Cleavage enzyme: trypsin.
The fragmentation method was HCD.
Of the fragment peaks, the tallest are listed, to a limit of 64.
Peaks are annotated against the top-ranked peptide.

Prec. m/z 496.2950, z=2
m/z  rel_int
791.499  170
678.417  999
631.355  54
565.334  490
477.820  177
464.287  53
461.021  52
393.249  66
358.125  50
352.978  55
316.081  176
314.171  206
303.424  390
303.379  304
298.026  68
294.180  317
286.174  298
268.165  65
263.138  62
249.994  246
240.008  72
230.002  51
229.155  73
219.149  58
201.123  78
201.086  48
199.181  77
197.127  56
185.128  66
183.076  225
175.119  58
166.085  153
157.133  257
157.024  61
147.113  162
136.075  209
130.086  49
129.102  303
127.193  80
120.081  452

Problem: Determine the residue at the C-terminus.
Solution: That is lysine (K).

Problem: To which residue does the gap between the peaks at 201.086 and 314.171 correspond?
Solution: A residue mass of 113.084, that of leucine or isoleucine (L/I), matches the observed gap of 113.085.

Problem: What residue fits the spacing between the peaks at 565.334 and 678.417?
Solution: The spacing of 113.083 matches leucine or isoleucine (L/I), whose residue mass is 113.084.

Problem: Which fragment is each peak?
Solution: y1 +K 147.113 | y2 +F 294.180 | y3 +V 393.249 | y4 +A 464.287 | y5 +T 565.334 | y6 +I 678.417 | y7 +I 791.499 | b2 +(+42.01)-SA 201.086 | b3 +I 314.171 | y1-H2O 129.102 | y1-NH3 130.086 | b2-H2O 183.076 | a3 286.174 | internal-AI-CO 157.133 | internal-AI 185.128 | immonium F 120.081

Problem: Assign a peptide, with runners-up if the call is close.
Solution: (+42.01)-SAIITAVFK
Match probability: 0.99